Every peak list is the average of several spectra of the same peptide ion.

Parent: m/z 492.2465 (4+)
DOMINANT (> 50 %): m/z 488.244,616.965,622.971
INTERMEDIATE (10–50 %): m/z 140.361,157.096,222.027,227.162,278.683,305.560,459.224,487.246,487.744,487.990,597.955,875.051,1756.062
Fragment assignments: 622.97 y15^3+, 157.10 b2 +VG, 487.74 prec-H2O^4+, 487.99 prec-NH3^4+, 488.24 prec-NH3^4+ iso1
Likeliest peptide: VGYM[Oxidation]HW[Oxidation]YQQKPGK[Oxidation]APK
How sure: outside chance
Other possibilities: VGYM[Oxidation]H[Oxidation]WYQQKPGK[Oxidation]APK (outside chance); VGYM[Oxidation]HWYQQKPGK[Oxidation]AP[Oxidation]K (outside chance); VGYM[Oxidation]HWYQQKP[Oxidation]GK[Oxidation]APK (outside chance)

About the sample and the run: Fragmented by HCD.